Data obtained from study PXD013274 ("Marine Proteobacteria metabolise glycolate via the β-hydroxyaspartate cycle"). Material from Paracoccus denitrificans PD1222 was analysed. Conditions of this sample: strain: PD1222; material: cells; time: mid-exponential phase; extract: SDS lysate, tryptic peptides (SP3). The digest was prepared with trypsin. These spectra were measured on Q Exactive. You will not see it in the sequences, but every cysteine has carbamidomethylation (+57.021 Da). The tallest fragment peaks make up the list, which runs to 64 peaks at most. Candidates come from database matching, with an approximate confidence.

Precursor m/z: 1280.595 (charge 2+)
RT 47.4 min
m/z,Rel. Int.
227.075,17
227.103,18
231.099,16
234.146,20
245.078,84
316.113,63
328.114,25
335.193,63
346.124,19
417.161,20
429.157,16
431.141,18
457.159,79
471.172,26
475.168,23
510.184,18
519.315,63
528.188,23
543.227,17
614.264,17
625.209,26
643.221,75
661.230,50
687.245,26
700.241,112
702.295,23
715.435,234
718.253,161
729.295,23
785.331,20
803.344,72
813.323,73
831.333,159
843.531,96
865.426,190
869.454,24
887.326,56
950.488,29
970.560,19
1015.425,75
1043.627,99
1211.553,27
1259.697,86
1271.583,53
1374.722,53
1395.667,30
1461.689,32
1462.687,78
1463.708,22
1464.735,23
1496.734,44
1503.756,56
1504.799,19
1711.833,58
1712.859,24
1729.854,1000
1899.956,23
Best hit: ETDEADGIPEEDTDAEKPVALTSK (confidence 99%)
Modified residues: none; Molecular formula: C106H170N26O47; Theoretical neutral mass: 2559.1712 Da; Organism: Paracoccus denitrificans; Measured neutral mass: 2559.175 Da; Order not fixed by the main ion series: E1-T2, A5-D6, P9-E10, T13-E16, P18-V19, A20-L21, S23-K24
Marked peaks: 234.146 is y2, 335.193 is y3, 519.315 is y5, 715.435 is y7, 843.531 is y8, 1259.697 is y12, 1374.722 is y13, 1503.756 is y14, 1729.854 is y16, 865.426 is y16(2+), 1899.956 is y18, 950.488 is y18(2+), 231.099 is b2, 346.124 is b3, 475.168 is b4, 661.230 is b6, 718.253 is b7, 831.333 is b8, 1711.833 is y16-18, 328.114 is b3-18, 457.159 is b4-18, 528.188 is b5-18, 643.221 is b6-18, 700.241 is b7-18, 813.323 is b8-18, 803.344 is a8, 1271.583 is precursor-18(2+), 227.103 is PE internal, 245.078 is DE internal, 316.113 is DEA internal, 417.161 is TDEA internal, 431.141 is DEAD internal, 471.172 is PEED internal, 687.245 is PEEDTD internal